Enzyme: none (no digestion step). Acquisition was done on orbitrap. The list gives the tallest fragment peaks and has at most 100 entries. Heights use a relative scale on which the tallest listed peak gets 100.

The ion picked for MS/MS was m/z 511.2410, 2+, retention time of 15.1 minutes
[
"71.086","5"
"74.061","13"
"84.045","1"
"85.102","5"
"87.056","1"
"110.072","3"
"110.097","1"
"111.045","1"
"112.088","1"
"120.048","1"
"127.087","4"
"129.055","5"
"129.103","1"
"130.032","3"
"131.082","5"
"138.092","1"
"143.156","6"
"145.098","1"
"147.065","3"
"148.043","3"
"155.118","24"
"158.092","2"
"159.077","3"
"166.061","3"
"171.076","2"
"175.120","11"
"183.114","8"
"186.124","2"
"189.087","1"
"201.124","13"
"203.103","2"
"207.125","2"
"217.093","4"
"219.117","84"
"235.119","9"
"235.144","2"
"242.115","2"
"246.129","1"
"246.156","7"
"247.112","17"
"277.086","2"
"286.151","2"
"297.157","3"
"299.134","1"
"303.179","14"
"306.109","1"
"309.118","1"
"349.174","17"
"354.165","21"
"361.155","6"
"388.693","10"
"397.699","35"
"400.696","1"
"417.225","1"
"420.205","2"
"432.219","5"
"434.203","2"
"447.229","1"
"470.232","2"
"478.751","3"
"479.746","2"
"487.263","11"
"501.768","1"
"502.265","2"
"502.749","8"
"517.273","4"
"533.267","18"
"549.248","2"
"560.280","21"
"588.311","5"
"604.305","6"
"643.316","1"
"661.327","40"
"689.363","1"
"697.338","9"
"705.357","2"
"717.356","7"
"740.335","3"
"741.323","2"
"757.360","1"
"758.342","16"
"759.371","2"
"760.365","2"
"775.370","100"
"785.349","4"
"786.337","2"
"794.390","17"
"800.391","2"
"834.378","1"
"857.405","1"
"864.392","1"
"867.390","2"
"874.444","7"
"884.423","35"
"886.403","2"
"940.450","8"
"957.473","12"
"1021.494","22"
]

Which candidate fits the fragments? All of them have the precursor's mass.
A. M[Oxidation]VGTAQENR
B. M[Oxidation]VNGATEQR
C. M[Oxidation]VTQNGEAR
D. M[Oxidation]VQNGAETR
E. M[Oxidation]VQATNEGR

It's B: M[Oxidation]VNGATEQR. Compare the matched b and y ions: 4 for A, 10 for B, 6 for C, 5 for D and 4 for E.

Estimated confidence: 0.99
Matched peaks: 175.120 (y1 +R) | 303.179 (y2 +Q) | 432.219 (y3 +E) | 533.267 (y4 +T) | 604.305 (y5 +A) | 661.327 (y6 +G) | 775.370 (y7 +N) | 874.444 (y8 +V) | 247.112 (b2 +M[Oxidation]V) | 361.155 (b3 +N) | 158.092 (y1-NH3) | 286.151 (y2-NH3) | 643.316 (y6-H2O) | 757.360 (y7-H2O) | 758.342 (y7-NH3) | 857.405 (y8-NH3) | 183.114 (b2-CH4SO) | 297.157 (b3-CH4SO) | 120.048 (a1) | 219.117 (a2) | 74.061 (imm(T)) | 84.045 (imm(E-H2O)) | 87.056 (imm(N)) | 112.088 (imm(R-NH3))